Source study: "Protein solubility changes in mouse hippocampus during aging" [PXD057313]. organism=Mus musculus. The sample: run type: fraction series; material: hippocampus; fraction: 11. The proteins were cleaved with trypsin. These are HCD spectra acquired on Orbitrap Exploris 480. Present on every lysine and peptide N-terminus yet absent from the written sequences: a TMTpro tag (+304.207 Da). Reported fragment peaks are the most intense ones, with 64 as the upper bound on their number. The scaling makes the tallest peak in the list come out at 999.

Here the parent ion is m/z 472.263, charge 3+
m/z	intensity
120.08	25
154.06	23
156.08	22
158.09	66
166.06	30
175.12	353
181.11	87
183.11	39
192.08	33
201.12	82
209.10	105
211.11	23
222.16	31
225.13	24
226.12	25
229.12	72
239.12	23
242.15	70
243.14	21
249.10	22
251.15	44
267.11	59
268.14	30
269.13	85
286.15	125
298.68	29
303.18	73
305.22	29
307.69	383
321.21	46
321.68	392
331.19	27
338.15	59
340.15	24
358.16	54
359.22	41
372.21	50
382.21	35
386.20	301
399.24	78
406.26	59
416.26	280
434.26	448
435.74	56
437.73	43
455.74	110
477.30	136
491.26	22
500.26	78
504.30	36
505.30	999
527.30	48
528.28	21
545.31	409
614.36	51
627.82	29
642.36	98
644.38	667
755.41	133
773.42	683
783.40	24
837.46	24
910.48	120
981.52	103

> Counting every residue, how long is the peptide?
9 residues in total.

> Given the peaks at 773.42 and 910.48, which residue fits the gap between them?
Subtraction gives 137.06, which matches the residue mass of histidine (H) (137.06).

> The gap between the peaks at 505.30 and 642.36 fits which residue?
Spacing 137.06 -> histidine (H), residue mass 137.06.

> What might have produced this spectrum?
EAHEVELQR (secure, 99%)

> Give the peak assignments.
158.09 = y1-NH3, 175.12 = y1, 181.11 = internal-AH-CO, 201.12 = internal-EV-CO, 209.10 = internal-AH, 211.11 = internal-EV-H2O, 225.13 = internal-EL-H2O, 229.12 = internal-EV, 239.12 = internal-HE-CO, 242.15 = internal-LQ, 243.14 = internal-EL, 249.10 = internal-HE-H2O, 267.11 = internal-HE, 286.15 = y2-NH3, 303.18 = y2, 305.22 = whole tag, 321.68 = b3(2+), 338.15 = internal-AHE, 340.15 = internal-EVE-H2O, 358.16 = internal-EVE, 386.20 = b4(2+), 399.24 = y3-NH3, 406.26 = a1, 416.26 = y3, 434.26 = b1, 435.74 = b5(2+), 455.74 = y7(2+), 477.30 = a2, 491.26 = y8(2+), 500.26 = b6(2+), 505.30 = b2, 527.30 = y4-H2O, 528.28 = y4-NH3, 545.31 = y4, 614.36 = a3, 642.36 = b3, 644.38 = y5, 755.41 = y6-H2O, 773.42 = y6, 910.48 = y7, 981.52 = y8